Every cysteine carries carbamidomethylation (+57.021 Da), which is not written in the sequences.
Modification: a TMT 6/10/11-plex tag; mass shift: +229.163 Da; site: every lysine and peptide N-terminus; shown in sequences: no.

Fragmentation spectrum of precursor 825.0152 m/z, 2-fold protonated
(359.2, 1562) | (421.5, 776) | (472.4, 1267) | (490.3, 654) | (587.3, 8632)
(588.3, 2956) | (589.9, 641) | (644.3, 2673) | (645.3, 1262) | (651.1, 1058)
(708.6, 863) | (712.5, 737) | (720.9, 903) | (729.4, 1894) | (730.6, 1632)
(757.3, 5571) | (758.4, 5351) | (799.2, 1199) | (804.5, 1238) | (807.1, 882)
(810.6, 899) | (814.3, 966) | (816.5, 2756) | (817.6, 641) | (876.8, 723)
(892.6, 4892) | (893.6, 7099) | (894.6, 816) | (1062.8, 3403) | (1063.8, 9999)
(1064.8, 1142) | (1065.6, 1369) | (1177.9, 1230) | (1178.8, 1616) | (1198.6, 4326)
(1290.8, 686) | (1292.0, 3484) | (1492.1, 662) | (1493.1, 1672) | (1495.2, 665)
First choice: ELDGLPPLIALLR 99%
Modified residues: only the fixed ones
Precursor mass error: +1.9 ppm
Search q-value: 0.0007
Neutral mass: 1648.016 Da
Assigned peaks:
b1: 359.2
y4 or b2: 472.4
b3: 587.3
b3 iso1: 588.3
b4: 644.3
b4 iso1: 645.3
a5: 729.4
b5: 757.3
y8: 892.6
y10: 1062.8
y11 or b9: 1177.9
y12: 1290.8

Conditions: The sample comes from Paratrimastix pyriformis. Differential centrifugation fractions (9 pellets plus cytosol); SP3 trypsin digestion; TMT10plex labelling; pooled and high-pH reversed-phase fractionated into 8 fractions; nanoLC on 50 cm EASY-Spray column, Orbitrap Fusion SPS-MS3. Experimental condition: material: cells; tmt channels: differential centrifugation subcellular fractions (LOPIT). Digestion of the proteins employed trypsin. Recorded with CID fragmentation (instrument: Orbitrap Fusion). Fragments were measured at unit resolution, so match them within 0.5 m/z.